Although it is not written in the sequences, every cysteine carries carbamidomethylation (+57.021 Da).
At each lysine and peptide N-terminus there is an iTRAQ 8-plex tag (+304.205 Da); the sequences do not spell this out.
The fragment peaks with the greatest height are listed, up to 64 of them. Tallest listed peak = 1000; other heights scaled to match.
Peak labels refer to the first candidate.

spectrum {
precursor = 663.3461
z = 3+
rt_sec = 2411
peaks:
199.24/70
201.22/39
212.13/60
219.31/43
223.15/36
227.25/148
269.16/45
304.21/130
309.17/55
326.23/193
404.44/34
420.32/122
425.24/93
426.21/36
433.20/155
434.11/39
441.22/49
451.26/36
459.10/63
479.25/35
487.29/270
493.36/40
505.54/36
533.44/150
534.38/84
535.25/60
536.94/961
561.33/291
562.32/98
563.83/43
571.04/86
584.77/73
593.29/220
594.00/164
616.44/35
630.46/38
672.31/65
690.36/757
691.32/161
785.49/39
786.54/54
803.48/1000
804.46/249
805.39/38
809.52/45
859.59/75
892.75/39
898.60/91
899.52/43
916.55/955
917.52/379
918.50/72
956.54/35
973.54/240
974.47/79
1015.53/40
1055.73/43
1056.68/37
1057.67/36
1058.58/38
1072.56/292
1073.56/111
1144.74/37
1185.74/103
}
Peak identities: 304.21 y2 +ER; 433.20 y3 +E; 561.33 y4 +Q; 690.36 y5 +E; 803.48 y6 +I; 916.55 y7 +I; 1015.53 y8 +V; 420.32 b1 +D; 533.44 b2 +L; 859.59 b5 +DPN; 973.54 b6 +N; 487.29 b6^2+; 1072.56 b7 +V; 536.94 b7^2+; 1185.74 b8 +I; 593.29 b8^2+; 672.31 y5-18; 630.46 b3-18; 956.54 b6-17; 898.60 b13-18^2+ or y7-18; 434.11 y3 13C; 562.32 y4 13C; 691.32 y5 13C; 804.46 y6 13C; 917.52 y7 13C; 974.47 b6 13C; 1073.56 b7 13C
Proposed peptide: DLDPNNVIIEQEER
Certainty: confident
Modified residues: only the fixed ones
Error: -0.0 ppm
Bond coverage: 10 of 13
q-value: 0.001
Measured neutral mass: 1987.016 Da

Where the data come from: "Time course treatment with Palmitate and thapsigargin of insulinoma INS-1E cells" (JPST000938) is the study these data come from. Sample from Rattus rattus. The protease here was trypsin. The instrument in this experiment was LTQ Orbitrap Velos; ions were fragmented by CID. Fragment tolerance: 0.5 m/z.